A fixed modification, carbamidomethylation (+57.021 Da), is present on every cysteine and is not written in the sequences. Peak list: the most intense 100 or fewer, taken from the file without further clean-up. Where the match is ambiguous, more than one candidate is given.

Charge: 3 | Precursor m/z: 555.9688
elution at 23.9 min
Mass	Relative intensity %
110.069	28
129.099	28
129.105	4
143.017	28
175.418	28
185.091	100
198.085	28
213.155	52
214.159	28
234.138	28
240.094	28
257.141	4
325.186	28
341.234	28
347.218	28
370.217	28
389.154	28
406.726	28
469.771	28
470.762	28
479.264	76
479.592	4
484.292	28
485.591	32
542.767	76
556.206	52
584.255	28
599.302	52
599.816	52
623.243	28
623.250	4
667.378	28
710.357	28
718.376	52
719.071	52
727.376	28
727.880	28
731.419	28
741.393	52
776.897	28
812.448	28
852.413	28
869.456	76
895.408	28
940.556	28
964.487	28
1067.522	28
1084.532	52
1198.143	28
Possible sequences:
- LVQQLGSAGAQEHLSK (prob. 99%)
PTMs: none
Chemical formula: C71H120N22O24
Precursor mass error: -0.0 ppm
Share of listed intensity explained: 45%
Bond coverage: 11 of 15
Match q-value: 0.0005
Precursor neutral mass: 1664.885 Da
Order taken from the database: G6-S7, Q11-E12, S15-K16
Matched peaks: immonium H = 110.069 | y(1)-H2O = 129.105 | b(2) = 213.155 | y(2) = 234.138 | y(3) = 347.218 | y(7) 2+ = 406.726 | y(9) 2+ = 470.762 | y(4) = 484.292 | y(11) 2+ = 542.767 | y(12) 2+ = 599.302 | y(14)-H2O 2+ = 718.376 | y(14) 2+ = 727.376 | y(14) 2+ isotope = 727.880 | y(6) = 741.393 | y(15) 2+ = 776.897 | y(7) = 812.448 | y(8)-NH3 = 852.413 | y(8) = 869.456 | y(11)-NH3 = 1067.522 | y(11) = 1084.532

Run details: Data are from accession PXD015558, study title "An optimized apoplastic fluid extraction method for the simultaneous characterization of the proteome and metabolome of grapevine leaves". The analysed material came from Vitis vinifera. Recorded for this sample: material: leaf apoplastic fluid; extract: apoplastic proteins, methanol/ammonium acetate precipitated, in-gel trypsin digest. Peptides were produced with trypsin as the protease. Analysis was carried out on TripleTOF 6600.